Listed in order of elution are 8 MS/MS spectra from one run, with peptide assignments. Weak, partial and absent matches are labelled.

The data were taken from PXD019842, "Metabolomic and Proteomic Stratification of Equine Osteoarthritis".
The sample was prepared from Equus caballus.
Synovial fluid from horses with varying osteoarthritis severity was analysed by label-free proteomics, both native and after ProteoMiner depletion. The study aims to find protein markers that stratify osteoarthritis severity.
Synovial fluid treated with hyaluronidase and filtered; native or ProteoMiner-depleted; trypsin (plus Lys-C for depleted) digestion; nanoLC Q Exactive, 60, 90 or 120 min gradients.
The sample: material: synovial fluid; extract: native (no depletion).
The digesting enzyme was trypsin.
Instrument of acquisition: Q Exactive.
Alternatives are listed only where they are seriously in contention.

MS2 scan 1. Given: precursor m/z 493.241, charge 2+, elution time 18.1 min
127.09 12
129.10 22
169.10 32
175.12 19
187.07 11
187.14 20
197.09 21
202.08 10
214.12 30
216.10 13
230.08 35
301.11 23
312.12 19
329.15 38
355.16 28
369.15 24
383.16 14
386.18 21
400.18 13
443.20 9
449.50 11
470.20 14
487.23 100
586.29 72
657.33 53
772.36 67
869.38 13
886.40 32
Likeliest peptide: VNDAVTND(-h2o)R
Confidence: 0.85
Mods: dehydration on D8; Bond coverage: 7 of 8
What each peak is:
mz,ion
175.12,y1
187.07,internal DA
197.09,b2-NH3
202.08,internal ND-CO
214.12,b2
216.10,internal TN
230.08,internal ND
301.11,internal NDA
312.12,b3-NH3
329.15,b3
369.15,y3-NH3
383.16,b4-NH3
386.18,y3
400.18,b4
470.20,y4-NH3
487.23,y4
586.29,y5
657.33,y6
772.36,y7
869.38,y8-NH3
886.40,y8

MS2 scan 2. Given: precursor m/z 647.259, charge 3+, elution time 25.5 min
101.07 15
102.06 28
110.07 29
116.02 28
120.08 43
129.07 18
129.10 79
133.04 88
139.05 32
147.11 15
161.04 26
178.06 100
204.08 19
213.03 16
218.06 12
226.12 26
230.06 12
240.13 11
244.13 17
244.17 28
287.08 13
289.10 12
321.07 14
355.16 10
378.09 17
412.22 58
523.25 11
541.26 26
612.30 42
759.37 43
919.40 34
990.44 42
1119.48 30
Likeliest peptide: C(cam)C(cam)GAEDKEAC(cam)FAEE(-h2o)GPK
Confidence: 0.65
Close rivals: C(cam)C(cam)GAEDKEAC(cam)FAE(-h2o)EGPK, probability 0.25
The peaks do not settle the modification site.
Protein's organism: Equus caballus
What each peak is (best match):
mz,ion
101.07,internal GA-CO
102.06,imm(E)
120.08,imm(F)
129.07,internal GA
129.10,y1-H2O
133.04,a1
147.11,y1
218.06,internal C(cam)G
244.13,internal DK
244.17,y2
289.10,internal C(cam)GA
321.07,b2
378.09,b3
412.22,y4
523.25,y5-H2O
541.26,y5
612.30,y6
759.37,y7
919.40,y8
990.44,y9
1119.48,y10

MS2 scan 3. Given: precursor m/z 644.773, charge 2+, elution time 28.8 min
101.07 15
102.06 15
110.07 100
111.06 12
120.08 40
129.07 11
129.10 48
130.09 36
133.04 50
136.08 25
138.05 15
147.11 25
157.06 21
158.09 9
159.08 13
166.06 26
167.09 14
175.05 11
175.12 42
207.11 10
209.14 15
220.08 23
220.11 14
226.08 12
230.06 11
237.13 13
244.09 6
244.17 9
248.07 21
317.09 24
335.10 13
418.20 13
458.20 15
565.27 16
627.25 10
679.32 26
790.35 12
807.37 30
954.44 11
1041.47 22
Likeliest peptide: C(cam)SSFQNFGE(cam)R
Confidence: 0.75
What each peak is:
mz,ion
101.07,imm(Q)
120.08,imm(F)
133.04,a1
158.09,y1-NH3
175.12,y1
220.08,a2
226.08,internal GE(cam)-H2O
230.06,b2-H2O
244.09,internal GE(cam)
248.07,b2
317.09,b3-H2O
335.10,b3
418.20,y3
565.27,y4
679.32,y5
790.35,y6-NH3
807.37,y6
954.44,y7
1041.47,y8

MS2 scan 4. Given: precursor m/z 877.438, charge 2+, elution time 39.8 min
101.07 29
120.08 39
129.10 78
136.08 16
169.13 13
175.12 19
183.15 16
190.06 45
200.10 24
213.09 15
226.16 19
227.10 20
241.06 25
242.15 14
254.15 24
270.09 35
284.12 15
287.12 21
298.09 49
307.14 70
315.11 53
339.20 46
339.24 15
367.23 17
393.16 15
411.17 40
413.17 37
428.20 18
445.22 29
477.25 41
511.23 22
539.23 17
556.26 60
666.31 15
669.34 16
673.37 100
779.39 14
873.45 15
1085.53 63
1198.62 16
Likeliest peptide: (cam)-C(cam)PLQLPDAEPVGIC(cam)K
Confidence: 0.40
What each peak is:
mz,ion
101.07,imm(Q)
129.10,y1-H2O
190.06,a1
213.09,internal PD
227.10,internal EP
242.15,internal LQ
254.15,internal PVG
284.12,internal PDA
287.12,a2
307.14,y2
315.11,b2
339.20,internal PLQ
367.23,internal PVGI
413.17,internal PDAE
428.20,b3
477.25,y4
539.23,b4-NH3
556.26,b4
669.34,b5
673.37,y6
873.45,y8
1085.53,y10
1198.62,y11

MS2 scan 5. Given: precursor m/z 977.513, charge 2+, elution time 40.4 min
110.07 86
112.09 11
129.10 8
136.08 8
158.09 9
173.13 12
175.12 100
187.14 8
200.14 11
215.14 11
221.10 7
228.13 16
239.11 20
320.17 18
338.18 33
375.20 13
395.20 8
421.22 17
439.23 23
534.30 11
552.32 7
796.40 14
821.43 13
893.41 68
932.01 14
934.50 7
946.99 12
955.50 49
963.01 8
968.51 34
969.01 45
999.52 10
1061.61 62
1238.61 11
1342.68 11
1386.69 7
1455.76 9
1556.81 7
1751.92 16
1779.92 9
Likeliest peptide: SLHTLFGDKLC(cam)TVATLR with a sodium ion in place of a proton (+21.982 Da) (unlocalised)
Confidence: 0.40
What each peak is:
mz,ion
110.07,imm(H)
112.09,imm(R-NH3)
158.09,y1-NH3
173.13,a2
175.12,y1
187.14,internal TL-CO
215.14,internal TL
221.10,internal HT-H2O
239.11,internal HT
320.17,b3-H2O
338.18,b3
421.22,b4-H2O
439.23,b4
534.30,b5-H2O
552.32,b5
893.41,b8
968.51,p-H2O++
969.01,p-NH3++
1061.61,y9
1238.61,y11-NH3
1751.92,a16
1779.92,b16

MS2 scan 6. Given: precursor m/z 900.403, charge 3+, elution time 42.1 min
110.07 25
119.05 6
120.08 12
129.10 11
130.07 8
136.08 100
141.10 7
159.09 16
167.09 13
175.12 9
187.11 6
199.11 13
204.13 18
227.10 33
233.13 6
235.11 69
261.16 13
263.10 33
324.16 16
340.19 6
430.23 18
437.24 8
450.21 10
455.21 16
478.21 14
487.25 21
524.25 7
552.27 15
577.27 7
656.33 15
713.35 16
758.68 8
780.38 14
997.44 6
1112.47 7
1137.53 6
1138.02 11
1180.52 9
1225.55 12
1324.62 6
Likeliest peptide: DFYPPEIDVEWQSNEH(cam)PEPEGK
Confidence: 0.15
Close rivals: DFYPPEIDVEWQSNEHPEPEGK(cam), probability 0.05; DFYPPEIDVEWQSNEHPEPE(cam)GK, probability 0.05; DFYPPEIDVEWQSNEHPE(cam)PEGK, probability 0.05
The peaks do not settle the modification site.
What each peak is (best match):
mz,ion
110.07,imm(H)
120.08,imm(F)
129.10,y1-H2O
136.08,imm(Y)
159.09,imm(W)
167.09,y3++
187.11,y2-NH3
199.11,internal PE-CO
204.13,y2
227.10,internal PE
235.11,a2
263.10,b2
324.16,internal PPE
340.19,internal PEI
430.23,y4
437.24,internal PPEI
455.21,internal PEID
552.27,internal PPEID
656.33,y6
758.68,y19+++
1137.53,y19++
1138.02,y19++ isotope
1180.52,y10

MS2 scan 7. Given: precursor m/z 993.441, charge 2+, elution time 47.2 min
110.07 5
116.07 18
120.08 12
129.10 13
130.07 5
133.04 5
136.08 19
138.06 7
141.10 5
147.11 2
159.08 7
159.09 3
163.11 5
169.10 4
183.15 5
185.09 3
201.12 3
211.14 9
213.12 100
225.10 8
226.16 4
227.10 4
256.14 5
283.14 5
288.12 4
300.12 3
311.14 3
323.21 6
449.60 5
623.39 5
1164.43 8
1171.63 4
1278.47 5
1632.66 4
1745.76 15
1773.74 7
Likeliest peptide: SAEC(cam)PGPAQEDNPWVLPP and a sodium ion in place of a proton (+21.982 Da), position not fixed by the fragments
Confidence: 0.40
What each peak is:
mz,ion
116.07,y1
133.04,imm(C(cam))
141.10,internal PA-CO
159.08,b2
159.09,imm(W)
169.10,internal PA
183.15,internal LP-CO
211.14,internal LP
213.12,y2
288.12,b3
1164.43,b11
1278.47,b12
1745.76,a16
1773.74,b16

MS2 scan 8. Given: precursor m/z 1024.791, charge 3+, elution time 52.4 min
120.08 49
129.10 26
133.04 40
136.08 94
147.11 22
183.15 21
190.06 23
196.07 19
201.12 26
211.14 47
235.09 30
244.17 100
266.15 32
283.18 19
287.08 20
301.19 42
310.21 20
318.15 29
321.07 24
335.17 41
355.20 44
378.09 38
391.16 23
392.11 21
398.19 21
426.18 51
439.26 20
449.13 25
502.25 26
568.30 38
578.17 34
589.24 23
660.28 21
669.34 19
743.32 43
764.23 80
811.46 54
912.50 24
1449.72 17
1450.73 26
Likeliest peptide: (cam)-C(cam)C(cam)AEADPPAC(cam)YATVFDQFTPLVEEPK
Confidence: 0.35
What each peak is:
mz,ion
120.08,imm(F)
129.10,y1-H2O
133.04,imm(C(cam))
136.08,imm(Y)
147.11,y1
183.15,internal PL-CO
190.06,a1
201.12,internal TV
211.14,internal PL
244.17,y2
266.15,internal PPA
310.21,internal PLV
355.20,y3-H2O
378.09,b2
391.16,internal FDQ
426.18,internal PPAC(cam)
439.26,internal PLVE
449.13,b3
502.25,y4
568.30,internal PLVEE
578.17,b4
589.24,internal PPAC(cam)Y
660.28,internal PPAC(cam)YA
764.23,b6
811.46,y7
912.50,y8
1449.72,y12
1450.73,y12 isotope